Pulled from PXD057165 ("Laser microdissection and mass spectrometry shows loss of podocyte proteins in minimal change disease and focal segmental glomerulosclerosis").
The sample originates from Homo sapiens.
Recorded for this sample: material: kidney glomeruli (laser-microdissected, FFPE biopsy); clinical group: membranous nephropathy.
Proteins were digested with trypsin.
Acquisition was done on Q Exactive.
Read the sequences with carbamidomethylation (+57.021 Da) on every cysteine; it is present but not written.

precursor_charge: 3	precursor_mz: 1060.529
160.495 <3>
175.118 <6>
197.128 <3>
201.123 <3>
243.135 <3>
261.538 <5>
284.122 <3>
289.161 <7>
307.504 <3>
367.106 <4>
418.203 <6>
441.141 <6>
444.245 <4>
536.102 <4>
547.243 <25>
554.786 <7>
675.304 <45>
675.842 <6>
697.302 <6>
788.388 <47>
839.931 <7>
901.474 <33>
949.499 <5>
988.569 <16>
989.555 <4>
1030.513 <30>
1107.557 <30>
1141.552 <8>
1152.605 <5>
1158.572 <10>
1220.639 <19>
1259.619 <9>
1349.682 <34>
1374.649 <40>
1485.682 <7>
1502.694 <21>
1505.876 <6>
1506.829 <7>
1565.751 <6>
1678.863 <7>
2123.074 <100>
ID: SSKLTK[Acetyl]DFSALESQLQDTQELLQEENR [medium, 70%]; alternatively SSK[Acetyl]LTKDFSALESQLQDTQELLQEENR [very low, 20%]
Source protein: Myosin-9 (MYH9, P35579)
Position in protein: 1296-1322
Neutral mass: 3178.565 Da
Identified fragments for the leading candidate: 175.118 (y(1)) | 243.135 (int LE) | 289.161 (y(2)) | 418.203 (y(3)) | 547.243 (y(4)) | 675.304 (y(5)) | 788.388 (y(6)) | 901.474 (y(7)) | 949.499 (b(8)) | 1030.513 (y(8)) | 1107.557 (b(10)) | 1141.552 (y(9)-NH3) | 1158.572 (y(9)) | 1220.639 (b(11)) | 1259.619 (y(10)) | 1349.682 (b(12)) | 1374.649 (y(11)) | 1485.682 (y(12)-NH3) | 1502.694 (y(12))